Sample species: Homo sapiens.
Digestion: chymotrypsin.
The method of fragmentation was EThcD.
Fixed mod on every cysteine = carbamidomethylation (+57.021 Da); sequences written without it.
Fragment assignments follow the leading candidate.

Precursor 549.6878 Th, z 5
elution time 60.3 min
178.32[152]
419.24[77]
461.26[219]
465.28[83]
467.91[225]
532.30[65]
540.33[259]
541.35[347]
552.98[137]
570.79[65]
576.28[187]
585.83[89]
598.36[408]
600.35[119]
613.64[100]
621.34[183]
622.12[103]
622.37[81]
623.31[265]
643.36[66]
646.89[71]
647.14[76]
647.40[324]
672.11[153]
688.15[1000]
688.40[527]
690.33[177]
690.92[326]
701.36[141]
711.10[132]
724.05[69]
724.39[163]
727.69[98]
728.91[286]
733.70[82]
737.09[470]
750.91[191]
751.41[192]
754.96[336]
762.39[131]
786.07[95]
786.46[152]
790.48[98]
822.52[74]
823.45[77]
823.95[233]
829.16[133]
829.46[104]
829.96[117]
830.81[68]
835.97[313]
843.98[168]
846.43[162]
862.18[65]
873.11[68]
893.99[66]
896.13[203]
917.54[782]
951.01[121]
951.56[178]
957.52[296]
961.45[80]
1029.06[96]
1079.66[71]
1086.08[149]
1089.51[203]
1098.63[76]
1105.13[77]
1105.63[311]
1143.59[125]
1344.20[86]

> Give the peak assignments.
m/z 465.28: y4
m/z 647.40: z6
m/z 750.91: z13²⁺
m/z 552.98: z14³⁺
m/z 724.05: z18³⁺
m/z 762.39: z19³⁺
m/z 727.69: b18³⁺
m/z 461.26: c4
m/z 576.28: c5
m/z 690.33: c6
m/z 846.43: c7
m/z 961.45: c8
m/z 1089.51: c9
m/z 623.31: c10²⁺
m/z 701.36: c11²⁺
m/z 467.91: c11³⁺
m/z 613.64: c15³⁺
m/z 724.39: z18³⁺ iso1
m/z 751.41: z13²⁺ iso1

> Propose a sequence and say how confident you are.
#1 IVACDNRDQRRDPPQYPVVPVHL - 0.99